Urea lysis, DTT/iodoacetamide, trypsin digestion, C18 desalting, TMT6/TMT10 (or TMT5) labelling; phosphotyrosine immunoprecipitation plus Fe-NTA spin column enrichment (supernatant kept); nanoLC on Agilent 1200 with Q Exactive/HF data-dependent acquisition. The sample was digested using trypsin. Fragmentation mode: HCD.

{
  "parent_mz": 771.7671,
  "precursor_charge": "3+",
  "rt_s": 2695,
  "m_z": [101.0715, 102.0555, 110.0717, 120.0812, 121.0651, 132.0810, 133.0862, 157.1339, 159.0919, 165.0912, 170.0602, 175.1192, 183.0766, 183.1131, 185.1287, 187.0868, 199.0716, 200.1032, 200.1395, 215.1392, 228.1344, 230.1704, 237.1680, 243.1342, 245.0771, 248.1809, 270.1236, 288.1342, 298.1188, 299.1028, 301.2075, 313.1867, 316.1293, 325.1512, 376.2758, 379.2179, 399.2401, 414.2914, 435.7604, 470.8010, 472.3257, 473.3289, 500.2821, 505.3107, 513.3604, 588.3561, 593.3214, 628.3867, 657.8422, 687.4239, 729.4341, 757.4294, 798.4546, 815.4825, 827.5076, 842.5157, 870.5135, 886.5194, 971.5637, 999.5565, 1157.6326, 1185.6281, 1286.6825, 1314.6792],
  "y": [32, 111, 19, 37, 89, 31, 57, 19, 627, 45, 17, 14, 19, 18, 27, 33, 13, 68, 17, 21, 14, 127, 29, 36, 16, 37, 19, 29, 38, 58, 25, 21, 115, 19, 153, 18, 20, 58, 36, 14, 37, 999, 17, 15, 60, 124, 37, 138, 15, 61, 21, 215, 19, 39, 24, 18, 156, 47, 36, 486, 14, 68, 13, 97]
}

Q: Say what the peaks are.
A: 101.0715 Imm-Q, 102.0555 Imm-E, 157.1339 internal IA-CO, 159.0919 Imm-W, 185.1287 internal IA, 200.1032 internal AQ, 200.1395 internal QV-CO, 215.1392 internal EL-CO, 228.1344 internal QV, 230.1704 cleaved tag, 237.1680 y2++, 243.1342 internal EL, 245.0771 internal DE, 288.1342 internal EW-CO, 298.1188 internal EW-H2O, 301.2075 b1+, 313.1867 internal IAQ, 316.1293 internal EW, 376.2758 y1+, 399.2401 y5-H2O++, 414.2914 b2+, 473.3289 y2+, 513.3604 b3+, 588.3561 y3+, 628.3867 b4+, 687.4239 y4+, 729.4341 a5+, 757.4294 b5+, 798.4546 y5-NH3+, 815.4825 y5+, 842.5157 a6+, 870.5135 b6+, 886.5194 y6+, 971.5637 a7+, 999.5565 b7+, 1185.6281 b8+, 1286.6825 a9+, 1314.6792 b9+

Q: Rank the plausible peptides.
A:
1. (tmt)-ALVDELEWEIAQVDPK(tmt): 99%